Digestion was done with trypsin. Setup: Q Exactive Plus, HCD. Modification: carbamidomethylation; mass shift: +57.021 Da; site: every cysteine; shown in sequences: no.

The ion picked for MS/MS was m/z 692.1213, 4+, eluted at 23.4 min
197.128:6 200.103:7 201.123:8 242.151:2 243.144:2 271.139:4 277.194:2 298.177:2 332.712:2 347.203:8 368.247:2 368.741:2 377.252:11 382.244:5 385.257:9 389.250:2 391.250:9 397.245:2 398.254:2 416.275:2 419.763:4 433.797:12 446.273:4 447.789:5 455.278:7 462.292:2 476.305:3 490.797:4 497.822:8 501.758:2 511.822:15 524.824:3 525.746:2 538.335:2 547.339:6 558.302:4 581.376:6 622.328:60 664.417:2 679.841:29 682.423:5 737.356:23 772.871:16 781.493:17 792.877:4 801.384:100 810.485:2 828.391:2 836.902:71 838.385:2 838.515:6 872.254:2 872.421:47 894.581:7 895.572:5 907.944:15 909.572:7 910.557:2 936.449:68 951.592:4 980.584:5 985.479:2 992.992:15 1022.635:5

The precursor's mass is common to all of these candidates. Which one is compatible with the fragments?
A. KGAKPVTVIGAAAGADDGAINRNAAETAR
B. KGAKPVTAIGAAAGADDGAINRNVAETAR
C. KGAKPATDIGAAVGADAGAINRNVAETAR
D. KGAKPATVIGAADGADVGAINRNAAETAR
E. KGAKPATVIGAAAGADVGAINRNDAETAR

KGAKPVTVIGAAAGADDGAINRNAAETAR, choice A.

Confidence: almost certain, 99%
Fragment assignments: 197.128 is internal-PV, 200.103 is internal-GAA, 201.123 is internal-VT, 242.151 is internal-IGA, 271.139 is internal-GAAA, 298.177 is internal-PVT, 332.712 is b7-H2O^2, 347.203 is y3, 382.244 is b8-H2O^2, 385.257 is b4, 391.250 is b8^2, 397.245 is internal-PVTV, 447.789 is b9^2, 476.305 is b10^2, 501.758 is y9^2, 511.822 is b11^2, 538.335 is b12-H2O^2, 547.339 is b12^2, 558.302 is y10^2, 581.376 is b6, 622.328 is y12^2, 664.417 is b7-H2O, 679.841 is y13^2, 682.423 is b7, 737.356 is y14^2, 772.871 is y15^2, 781.493 is b8, 792.877 is y16-NH3^2, 801.384 is y16^2, 828.391 is y17-NH3^2, 836.902 is y17^2, 872.421 is y18^2, 894.581 is b9, 907.944 is y19^2, 936.449 is y20^2, 951.592 is b10, 985.479 is y9-NH3, 992.992 is y21^2, 1022.635 is b11